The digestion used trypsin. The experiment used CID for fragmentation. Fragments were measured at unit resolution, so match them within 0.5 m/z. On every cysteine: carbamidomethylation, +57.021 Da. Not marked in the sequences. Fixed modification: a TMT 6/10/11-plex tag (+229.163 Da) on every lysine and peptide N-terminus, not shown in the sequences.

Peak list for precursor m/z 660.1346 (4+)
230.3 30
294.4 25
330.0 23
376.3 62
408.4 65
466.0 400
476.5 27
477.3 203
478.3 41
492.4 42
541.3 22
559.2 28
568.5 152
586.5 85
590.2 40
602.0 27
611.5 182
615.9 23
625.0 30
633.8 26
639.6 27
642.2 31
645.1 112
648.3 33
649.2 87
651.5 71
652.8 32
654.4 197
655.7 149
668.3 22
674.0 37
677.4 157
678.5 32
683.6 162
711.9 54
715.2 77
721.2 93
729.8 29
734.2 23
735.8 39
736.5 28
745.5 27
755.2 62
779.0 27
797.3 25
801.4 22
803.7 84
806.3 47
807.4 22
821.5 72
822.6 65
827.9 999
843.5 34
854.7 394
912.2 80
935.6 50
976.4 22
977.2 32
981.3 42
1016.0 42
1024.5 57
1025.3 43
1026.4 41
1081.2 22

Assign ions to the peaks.
376.3 y(1)
477.3 y(2)
677.4 y(4)
806.3 y(5)
935.6 y(6)
854.7 y(12)²⁺
912.2 y(13)²⁺
466.0 b(4)²⁺
586.5 b(6)²⁺
568.5 b(10)³⁺
611.5 b(11)³⁺
654.4 b(12)³⁺
1024.5 b(13)²⁺
683.6 b(13)³⁺
1081.2 b(14)²⁺
721.2 b(14)³⁺
655.7 precursor-H2O⁴⁺
478.3 y(2)+i
678.5 y(4)+i
807.4 y(5)+i

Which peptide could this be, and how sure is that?
KVEDLQFRVEEESITK
Confidence in the match: 99%

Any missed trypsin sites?
Missed cleavage count: 2; located after K1 and R8.